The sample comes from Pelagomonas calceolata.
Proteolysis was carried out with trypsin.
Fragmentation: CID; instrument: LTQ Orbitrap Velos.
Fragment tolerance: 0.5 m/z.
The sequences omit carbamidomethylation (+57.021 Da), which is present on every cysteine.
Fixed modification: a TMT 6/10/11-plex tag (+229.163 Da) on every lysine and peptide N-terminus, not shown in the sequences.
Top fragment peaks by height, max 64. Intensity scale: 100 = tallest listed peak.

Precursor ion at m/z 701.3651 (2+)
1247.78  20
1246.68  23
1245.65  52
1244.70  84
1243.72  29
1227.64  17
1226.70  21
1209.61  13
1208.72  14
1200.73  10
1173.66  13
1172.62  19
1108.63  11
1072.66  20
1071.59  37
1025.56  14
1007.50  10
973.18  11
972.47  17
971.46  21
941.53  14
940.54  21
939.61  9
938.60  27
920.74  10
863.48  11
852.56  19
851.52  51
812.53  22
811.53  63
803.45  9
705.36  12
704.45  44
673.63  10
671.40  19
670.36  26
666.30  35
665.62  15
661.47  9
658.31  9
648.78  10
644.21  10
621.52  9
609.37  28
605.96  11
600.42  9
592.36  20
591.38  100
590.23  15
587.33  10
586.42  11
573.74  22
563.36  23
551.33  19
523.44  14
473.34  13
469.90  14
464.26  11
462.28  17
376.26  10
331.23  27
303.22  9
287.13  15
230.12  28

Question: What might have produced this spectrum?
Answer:
1. TMELFSSTTR	99%

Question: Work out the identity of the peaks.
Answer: 303.22 a1 | 331.23 b1 | 462.28 b2 | 464.26 y4 | 551.33 y5 | 563.36 a3 | 591.38 b3 | 592.36 b3 iso1 | 704.45 b4 | 705.36 b4 iso1 | 811.53 y7 | 812.53 y7 iso1 | 851.52 b5 | 852.56 b5 iso1 | 938.60 b6 | 939.61 b6 iso1 | 940.54 y8 | 941.53 y8 iso1 | 1007.50 b7-H2O | 1025.56 b7 | 1071.59 y9 | 1072.66 y9 iso1 | 1108.63 b8-H2O

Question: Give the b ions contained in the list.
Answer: b1, b2, b3, b4, b5, b6 and b7.